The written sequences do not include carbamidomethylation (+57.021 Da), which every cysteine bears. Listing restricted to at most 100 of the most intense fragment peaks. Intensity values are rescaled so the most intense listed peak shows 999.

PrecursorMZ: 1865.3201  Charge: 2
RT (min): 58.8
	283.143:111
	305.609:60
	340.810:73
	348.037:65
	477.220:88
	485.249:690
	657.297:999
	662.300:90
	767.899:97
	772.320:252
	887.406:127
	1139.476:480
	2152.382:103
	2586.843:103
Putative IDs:
1. GPQGHQGPAGPP(ox)GP(ox)P(ox)GPPGPP(ox)GVSGGGYDFGYDGDFYR | less likely, 10%
2. GPQGHQGPAGP(ox)P(ox)GPP(ox)GPPGPP(ox)GVSGGGYDFGYDGDFYR | less likely, 10%
3. GPQGHQGPAGPP(ox)GP(ox)P(ox)GPP(ox)GPPGVSGGGYDFGYDGDFYR | less likely, 10%
4. GPQGHQGPAGP(ox)P(ox)GPP(ox)GPP(ox)GPPGVSGGGYDFGYDGDFYR | less likely, 10%
Measured neutral mass: 3728.626 Da
What each peak is (best match):
283.143  b3
477.220  b5
485.249  y3
657.297  y5
662.300  b7
772.320  y6
887.406  b10
1139.476  y9

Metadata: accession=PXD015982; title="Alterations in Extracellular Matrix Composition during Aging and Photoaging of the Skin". In terms of species, the sample is from Homo sapiens. Cryo-milled skin was extracted step-wise into a cellular fraction (NaCl/CHAPS), a soluble ECM fraction (chaotrope) and an insoluble ECM fraction (CNBr digest). Each fraction was digested by FASP with trypsin and analysed by nanoLC C18 120-min gradient on an LTQ Orbitrap Velos with top-20 CID. Sample conditions: material: skin, hip; extract: insoluble ECM fraction (CNBr digest). The proteins underwent trypsin digestion. The mass spectrometer used was LTQ Orbitrap Velos, with HCD as the fragmentation method.